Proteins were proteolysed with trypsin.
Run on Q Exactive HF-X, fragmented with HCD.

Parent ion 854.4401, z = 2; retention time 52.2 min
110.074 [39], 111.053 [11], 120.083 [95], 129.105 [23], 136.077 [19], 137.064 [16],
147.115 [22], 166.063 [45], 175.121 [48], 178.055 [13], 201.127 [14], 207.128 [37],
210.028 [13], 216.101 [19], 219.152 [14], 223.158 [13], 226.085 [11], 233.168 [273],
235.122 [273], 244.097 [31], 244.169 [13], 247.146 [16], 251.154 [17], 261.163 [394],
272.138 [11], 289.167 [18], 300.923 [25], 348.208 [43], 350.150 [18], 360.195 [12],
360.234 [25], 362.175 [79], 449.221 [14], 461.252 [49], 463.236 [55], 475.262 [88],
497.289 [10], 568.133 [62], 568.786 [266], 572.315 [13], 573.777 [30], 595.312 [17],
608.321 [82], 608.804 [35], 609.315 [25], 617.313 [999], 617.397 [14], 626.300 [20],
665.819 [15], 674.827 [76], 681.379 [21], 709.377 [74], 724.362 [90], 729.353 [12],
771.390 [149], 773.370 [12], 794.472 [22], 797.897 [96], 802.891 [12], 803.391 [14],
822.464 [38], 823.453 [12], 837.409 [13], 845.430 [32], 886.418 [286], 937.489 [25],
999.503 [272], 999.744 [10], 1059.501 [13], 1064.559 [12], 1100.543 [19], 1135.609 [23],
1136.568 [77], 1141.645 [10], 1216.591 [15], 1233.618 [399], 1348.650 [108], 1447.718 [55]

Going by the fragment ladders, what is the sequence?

The precursor sits at m/z 854.4401 with charge 2+, so the neutral mass is 1706.866 Da.

The y series goes from the C-terminus, and its starting value is water plus a proton (19.018):
y1 175.121: +156.103 = R
y2 289.167: +114.046 = N
y4 461.252: +172.085 = a gap consistent with A + T
y5 608.321: +147.069 = F
y6 771.390: +163.069 = Y
y7 886.418: +115.028 = D
y8 999.503: +113.085 = L/I
y9 1136.568: +137.065 = H
y10 1233.618: +97.050 = P
y12 1447.718: +214.100 = a gap consistent with D + V
Mass difference, last y ion to MH+: 260.15 = a gap consistent with F + L/I

b ladder from the N-terminus, baseline proton = 1.007:
b2 261.163: +260.156 = a gap consistent with F + L/I
b3 360.234: +99.071 = V
b4 475.262: +115.028 = D
b5 572.315: +97.053 = P
b6 709.377: +137.062 = H
b7 822.464: +113.087 = L/I
b8 937.489: +115.025 = D

Putting the steps together: [260.156 Da]VDPHLDYF[172.085 Da]NR. This is not a full sequence. Leu and Ile weigh the same, so both are written L.

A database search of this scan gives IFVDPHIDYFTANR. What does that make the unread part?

- IF: calculated 260.152, observed 260.156
- TA: calculated 172.085, observed 172.085
The whole peptide comes to 1706.842 Da, against 1706.866 measured.

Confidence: high, 99%
Matched peaks: 617.313 y10++ | 1233.618 y10 | 261.163 b2 | 886.418 y7 | 233.168 a2 | 235.122 internal PH | 999.503 y8 | 568.786 y9++ | 771.390 y6 | 797.897 y13++ | 120.083 imm. F | 724.362 y12++ | 475.262 b4 | 608.321 y5 | 362.175 internal FVD | 1136.568 y9 | 674.827 y11++ | 709.377 b6 | 1447.718 y12 | 463.236 internal DPHI | 461.252 y4 | 175.121 y1 | 348.208 internal PHI | 110.074 imm. H | 822.464 b7 | 207.128 internal PH-CO | 608.804 y10-NH3++ | 845.430 parent-H2O++ | 360.234 b3 | 937.489 b8 | 794.472 a7 | 681.379 a6 | 626.300 internal PHIDY | 136.077 imm. Y | 289.167 y2 | 350.150 internal DPH | 251.154 internal HI | 247.146 internal FV | 1216.591 y10-NH3 | 665.819 y11-H2O++ | 449.221 internal VDPH | 219.152 internal FV-CO | 572.315 b5 | 223.158 internal HI-CO | 773.370 internal PHIDYF | 272.138 y2-NH3